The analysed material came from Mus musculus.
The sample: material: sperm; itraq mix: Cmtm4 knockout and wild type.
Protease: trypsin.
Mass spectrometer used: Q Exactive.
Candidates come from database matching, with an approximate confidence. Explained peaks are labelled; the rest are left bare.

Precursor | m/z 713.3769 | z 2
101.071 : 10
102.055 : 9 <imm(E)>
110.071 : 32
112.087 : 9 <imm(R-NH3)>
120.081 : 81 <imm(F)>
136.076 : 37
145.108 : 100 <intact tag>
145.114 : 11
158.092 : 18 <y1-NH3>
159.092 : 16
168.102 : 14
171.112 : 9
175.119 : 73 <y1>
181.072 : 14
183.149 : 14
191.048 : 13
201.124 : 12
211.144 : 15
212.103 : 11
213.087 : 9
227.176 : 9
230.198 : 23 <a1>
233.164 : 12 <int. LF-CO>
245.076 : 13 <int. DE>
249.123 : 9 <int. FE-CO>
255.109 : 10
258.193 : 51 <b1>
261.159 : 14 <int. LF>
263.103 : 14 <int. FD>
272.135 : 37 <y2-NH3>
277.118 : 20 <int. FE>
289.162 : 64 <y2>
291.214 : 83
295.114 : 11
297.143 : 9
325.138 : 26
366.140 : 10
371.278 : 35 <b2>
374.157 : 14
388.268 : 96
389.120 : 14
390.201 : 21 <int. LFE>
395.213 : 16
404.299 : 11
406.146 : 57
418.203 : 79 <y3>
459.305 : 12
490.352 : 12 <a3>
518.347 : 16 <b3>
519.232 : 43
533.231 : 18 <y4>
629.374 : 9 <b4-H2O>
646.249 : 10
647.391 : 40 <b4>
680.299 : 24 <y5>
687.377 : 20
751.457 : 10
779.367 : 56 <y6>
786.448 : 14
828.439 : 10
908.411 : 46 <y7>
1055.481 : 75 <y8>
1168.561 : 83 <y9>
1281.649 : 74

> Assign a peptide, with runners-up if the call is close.
1. [iTRAQ4plex]-ILFEVFDENR (confidence 0.85)
2. [iTRAQ4plex]-LLFEVFDENR (confidence 0.15)

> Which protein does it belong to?
E3 ubiquitin-protein ligase NEDD4 (Nedd4, P46935), residues 146 to 155; the same sequence is also encoded elsewhere (other genes: 1).